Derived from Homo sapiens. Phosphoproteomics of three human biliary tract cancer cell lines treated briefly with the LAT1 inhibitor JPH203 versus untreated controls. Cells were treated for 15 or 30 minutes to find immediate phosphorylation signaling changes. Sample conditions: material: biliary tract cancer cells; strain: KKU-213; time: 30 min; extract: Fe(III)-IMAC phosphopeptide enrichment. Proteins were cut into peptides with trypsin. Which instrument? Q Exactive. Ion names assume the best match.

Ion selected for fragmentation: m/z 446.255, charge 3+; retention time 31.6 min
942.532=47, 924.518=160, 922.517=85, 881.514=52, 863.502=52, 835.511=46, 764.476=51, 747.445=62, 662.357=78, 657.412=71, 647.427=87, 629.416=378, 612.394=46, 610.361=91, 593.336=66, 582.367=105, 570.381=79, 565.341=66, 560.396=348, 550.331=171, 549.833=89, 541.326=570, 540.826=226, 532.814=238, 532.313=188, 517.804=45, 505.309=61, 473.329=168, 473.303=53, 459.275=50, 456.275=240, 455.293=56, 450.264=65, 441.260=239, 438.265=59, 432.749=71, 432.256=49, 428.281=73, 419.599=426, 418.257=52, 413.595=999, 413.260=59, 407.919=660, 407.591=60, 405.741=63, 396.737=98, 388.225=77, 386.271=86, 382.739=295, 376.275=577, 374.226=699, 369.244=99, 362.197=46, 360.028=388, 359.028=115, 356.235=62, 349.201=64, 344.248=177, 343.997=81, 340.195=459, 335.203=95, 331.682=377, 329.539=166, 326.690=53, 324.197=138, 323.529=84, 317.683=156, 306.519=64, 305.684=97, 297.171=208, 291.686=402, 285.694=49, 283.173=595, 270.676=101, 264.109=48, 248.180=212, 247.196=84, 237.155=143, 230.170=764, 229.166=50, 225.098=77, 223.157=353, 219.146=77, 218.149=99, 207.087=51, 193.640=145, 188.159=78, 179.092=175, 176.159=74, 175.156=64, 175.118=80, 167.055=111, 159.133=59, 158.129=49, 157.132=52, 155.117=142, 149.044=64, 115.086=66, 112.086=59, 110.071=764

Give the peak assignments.
mz,ion
376.275,y_1 +K(tmt)
560.396,y_3 +LA
386.271,b_1 +(tmt)-R
193.640,b_1++
473.303,b_2 +S
237.155,b_2++
610.361,b_3 +H
305.684,b_3++
629.416,y_4-H3PO4
455.293,b_2-H2O
456.275,b_2-NH3
593.336,b_3-NH3
297.171,b_3-NH3++
340.195,b_4-H3PO4++
396.737,b_5-H3PO4++
863.502,b_6-H3PO4
432.256,b_6-H3PO4++
582.367,a_3
413.595,parent-H3PO4+++
110.071,immonium H
112.086,immonium R-NH3
230.170,tag ion

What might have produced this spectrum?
{"(tmt)-RSHS(ph)LAK(tmt)": "confident"}